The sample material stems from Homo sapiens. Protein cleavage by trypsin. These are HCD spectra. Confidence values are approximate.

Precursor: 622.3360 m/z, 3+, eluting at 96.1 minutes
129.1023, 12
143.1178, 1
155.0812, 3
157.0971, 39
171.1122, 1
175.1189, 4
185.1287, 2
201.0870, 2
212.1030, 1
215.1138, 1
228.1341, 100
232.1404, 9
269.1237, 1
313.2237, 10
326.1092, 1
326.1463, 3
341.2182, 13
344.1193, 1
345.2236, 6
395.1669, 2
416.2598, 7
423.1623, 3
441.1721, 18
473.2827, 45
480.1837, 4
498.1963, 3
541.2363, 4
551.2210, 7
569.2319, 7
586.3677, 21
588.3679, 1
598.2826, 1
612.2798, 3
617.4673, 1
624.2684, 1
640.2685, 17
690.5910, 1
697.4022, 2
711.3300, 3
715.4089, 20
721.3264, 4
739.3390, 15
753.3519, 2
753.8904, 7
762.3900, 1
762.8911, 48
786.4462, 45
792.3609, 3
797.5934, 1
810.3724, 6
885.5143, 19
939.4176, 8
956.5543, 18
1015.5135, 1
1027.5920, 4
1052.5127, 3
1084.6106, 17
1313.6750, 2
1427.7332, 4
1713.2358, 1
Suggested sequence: [Carbamyl]-LALPGGGGDGAAVAEIGALGR
Match confidence: 99%
Elemental formula: C79H133N25O27 | Calculated monoisotopic mass: 1863.9803 Da | Matched intensity: 82% | Bond coverage: 17 of 20 | From protein: Zinc finger and BTB domain-containing protein 4 (ZBTB4, Q9P1Z0) | Location: 148-168 | Taxon: Homo sapiens | Observed mass: 1863.986 Da
Ion assignments: y1 175.12 | y2 232.14 | y3 345.22 | y4 416.26 | y5 473.28 | y6 586.37 | y7 715.41 | y8 786.45 | y9 885.51 | y10 956.55 | y11 1027.59 | y12 1084.61 | y15 1313.68 | y17 1427.73 | y18++ 762.89 | b1 157.10 | b2 228.13 | b3 341.22 | y2-NH3 215.11 | y7-H2O 697.40 | y18-H2O++ 753.89 | a1 129.10 | a3 313.22 | AV-CO internal 143.12 | PG internal 155.08 | AV internal 171.11 | AL internal 185.13 | AE internal 201.09 | PGG internal 212.10 | PGGG internal 269.12 | PGGGG internal 326.15 | PGGGGD internal 441.17